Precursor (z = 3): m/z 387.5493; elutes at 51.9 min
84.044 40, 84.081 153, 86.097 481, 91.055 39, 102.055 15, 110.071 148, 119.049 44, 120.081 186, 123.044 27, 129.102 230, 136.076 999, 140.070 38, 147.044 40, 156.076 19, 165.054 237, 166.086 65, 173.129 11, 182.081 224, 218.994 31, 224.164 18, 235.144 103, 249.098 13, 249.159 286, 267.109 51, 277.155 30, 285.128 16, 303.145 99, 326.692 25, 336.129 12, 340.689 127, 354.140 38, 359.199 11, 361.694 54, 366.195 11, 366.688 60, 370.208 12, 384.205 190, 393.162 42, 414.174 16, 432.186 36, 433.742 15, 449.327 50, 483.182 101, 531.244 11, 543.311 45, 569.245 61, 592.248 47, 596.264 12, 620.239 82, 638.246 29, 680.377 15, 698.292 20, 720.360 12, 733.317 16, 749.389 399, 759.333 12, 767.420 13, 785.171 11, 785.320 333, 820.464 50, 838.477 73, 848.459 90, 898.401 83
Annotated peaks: 84.044: E-H2O immonium, 84.081: K-NH3 immonium, 86.097: L/I immonium, 102.055: E immonium, 110.071: H immonium, 136.076: Y immonium, 182.081: y1+, 277.155: y2-H2O+, 340.689: b6++, 359.199: b3+, 384.205: b7++, 433.742: b8++, 543.311: b5+, 680.377: b6+, 749.389: b7-H2O+, 767.420: b7+, 848.459: b8-H2O+
Top hit: KTEIAHSVLY (secure, 99%)
Theoretical neutral mass: 1159.6237 Da | Mass error: +2.0 ppm | Matched intensity: 51% | Bond coverage: 6 of 9 | Source protein: Peroxisomal 2,4-dienoyl-CoA reductase [(3E)-enoyl-CoA-producing] (DECR2, Q9NUI1) | Taxon: Homo sapiens | Neutral mass: 1159.626 Da | Residues whose order the peaks leave open: K1-E3, I4-A5
Looks chimeric with: VYISEHEHF, charge 3, m/z 387.52; its peaks: 166.086: y1+, 303.145: y2+, 432.186: y3+, 569.245: y4+, 698.292: y5+, 785.320: y6+, 898.401: y7+

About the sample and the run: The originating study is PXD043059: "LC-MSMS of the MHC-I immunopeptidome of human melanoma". The sample was taken from Homo sapiens. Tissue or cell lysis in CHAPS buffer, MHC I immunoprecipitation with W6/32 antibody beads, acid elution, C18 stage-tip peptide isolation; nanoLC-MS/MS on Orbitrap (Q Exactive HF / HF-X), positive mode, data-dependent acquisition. Experimental condition: extract: MHC class I immunoprecipitated peptides. Peptides analyzed as is, no protease digest.